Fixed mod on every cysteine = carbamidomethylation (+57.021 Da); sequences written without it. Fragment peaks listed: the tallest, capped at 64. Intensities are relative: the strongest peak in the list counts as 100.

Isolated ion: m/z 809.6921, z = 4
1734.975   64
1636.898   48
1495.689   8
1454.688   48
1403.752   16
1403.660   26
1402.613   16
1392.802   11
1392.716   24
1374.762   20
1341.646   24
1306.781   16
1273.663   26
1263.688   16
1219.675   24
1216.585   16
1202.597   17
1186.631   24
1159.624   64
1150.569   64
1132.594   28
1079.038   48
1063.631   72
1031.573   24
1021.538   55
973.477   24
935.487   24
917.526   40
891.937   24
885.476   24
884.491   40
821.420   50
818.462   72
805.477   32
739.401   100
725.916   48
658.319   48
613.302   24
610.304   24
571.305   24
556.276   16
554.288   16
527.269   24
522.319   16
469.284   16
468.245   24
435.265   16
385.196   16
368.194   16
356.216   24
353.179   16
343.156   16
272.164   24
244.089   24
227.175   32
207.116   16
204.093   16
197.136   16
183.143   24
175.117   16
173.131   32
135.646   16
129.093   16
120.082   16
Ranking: {"VTDWRLIFGANEVVWGSNKPVKPPLQER": "90%"}
Chemical formula: C149H231N41O40
Bond coverage: 12 of 27
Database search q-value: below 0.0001
Observed mass: 3234.739 Da
Stretches of unproven order: V1-R5, G9-A10, W15-G16, S17-K19, P20-K22, P23-E27
Fragment annotation: [(739.401, "y6"), (1063.631, "y9"), (818.462, "y14^2"), (1159.624, "b10"), (1734.975, "y15"), (658.319, "b5"), (884.491, "b7"), (917.526, "y16^2"), (173.131, "a2"), (1273.663, "b11"), (468.245, "internal PLQE"), (571.305, "b10-18^2"), (1031.573, "b8"), (1374.762, "y12-18"), (120.082, "imm. F"), (175.117, "y1"), (1392.802, "y12")]

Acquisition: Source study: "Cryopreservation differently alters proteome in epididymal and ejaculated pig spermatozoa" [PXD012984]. The sample material stems from Sus scrofa domesticus. Sample details: material: spermatozoa. Enzymatic digestion was performed using trypsin. Acquired on TripleTOF 5600.